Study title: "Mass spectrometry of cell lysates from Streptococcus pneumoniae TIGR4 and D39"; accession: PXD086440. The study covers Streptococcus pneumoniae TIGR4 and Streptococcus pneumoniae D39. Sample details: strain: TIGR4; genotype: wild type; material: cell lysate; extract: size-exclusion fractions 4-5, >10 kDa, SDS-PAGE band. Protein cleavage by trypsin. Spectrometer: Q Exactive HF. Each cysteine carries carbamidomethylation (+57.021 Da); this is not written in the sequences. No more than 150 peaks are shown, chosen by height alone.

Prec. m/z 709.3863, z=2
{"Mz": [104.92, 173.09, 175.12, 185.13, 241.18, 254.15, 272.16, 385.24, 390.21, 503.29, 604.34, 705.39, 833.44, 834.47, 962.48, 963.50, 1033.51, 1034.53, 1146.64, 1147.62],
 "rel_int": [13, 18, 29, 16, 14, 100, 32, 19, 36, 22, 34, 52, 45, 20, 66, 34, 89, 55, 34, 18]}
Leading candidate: ATVLAEQTTLSQR
Est. probability: 0.99
Modifications: none
Calculated mass: 1416.7573 Da
Matched intensity: 75%
Source protein: Type I restriction-modification system, S subunit, putative (SPD_0783, A0A0H2ZLC9)
Protein positions: 18-30
Protein's organism: Streptococcus pneumoniae
Measured neutral mass: 1416.758 Da
Residues the ladder does not order: A1-T2, S11-Q12
What each peak is: 254.15 = b_3-H2O, 1033.51 = y_9, 962.48 = y_8, 705.39 = y_6, 833.44 = y_7, 390.21 = y_3, 604.34 = y_5, 272.16 = b_3, 175.12 = y_1, 503.29 = y_4, 385.24 = b_4, 173.09 = b_2, 185.13 = internal LA